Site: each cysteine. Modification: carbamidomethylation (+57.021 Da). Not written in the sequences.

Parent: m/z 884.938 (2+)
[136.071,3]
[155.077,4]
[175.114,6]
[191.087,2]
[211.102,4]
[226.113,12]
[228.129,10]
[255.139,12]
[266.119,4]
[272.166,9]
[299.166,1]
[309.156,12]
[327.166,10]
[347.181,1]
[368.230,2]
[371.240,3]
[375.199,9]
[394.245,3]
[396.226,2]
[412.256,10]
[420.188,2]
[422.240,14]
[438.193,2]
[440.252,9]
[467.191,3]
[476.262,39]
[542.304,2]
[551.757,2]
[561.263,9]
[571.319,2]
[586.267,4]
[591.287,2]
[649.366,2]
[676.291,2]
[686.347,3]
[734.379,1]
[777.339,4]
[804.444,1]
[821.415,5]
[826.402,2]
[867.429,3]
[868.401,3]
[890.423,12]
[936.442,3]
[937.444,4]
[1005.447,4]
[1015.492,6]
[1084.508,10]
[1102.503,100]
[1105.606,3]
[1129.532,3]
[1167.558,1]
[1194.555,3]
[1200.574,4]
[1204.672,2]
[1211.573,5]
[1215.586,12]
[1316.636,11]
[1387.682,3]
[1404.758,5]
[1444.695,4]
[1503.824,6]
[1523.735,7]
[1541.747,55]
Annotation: y10 = 1102.503; y15 = 1541.747; y11 = 1215.586; y8 = 890.423; y12 = 1316.636; internal PGAT = 327.166; internal PGATL = 440.252; y5 = 561.263; y3 = 375.199; y15-H2O = 1523.735; y7 = 777.339; y14 = 1444.695; y9 = 1005.447; y13 = 1387.682; y10++ = 551.757; y6 = 676.291; y16-H2O++ = 826.402; b7-H2O = 649.366
Peptide candidates:
1) VQPGATLPDLTDADAER	secure
Formula: C74H121N21O29
Theoretical neutral mass: 1767.8639 Da
Explained intensity: 51%
Species: Streptomyces rimosus

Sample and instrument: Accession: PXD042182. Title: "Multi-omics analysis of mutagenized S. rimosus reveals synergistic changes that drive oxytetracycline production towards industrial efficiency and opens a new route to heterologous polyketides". The sample is from Streptomyces rimosus subsp. rimosus. Sample details: material: cells. Proteolysis: trypsin. Data acquired on Q Exactive HF. Peaks come from MaxQuant's processed lists, in which most multiply charged fragments are given as 1+.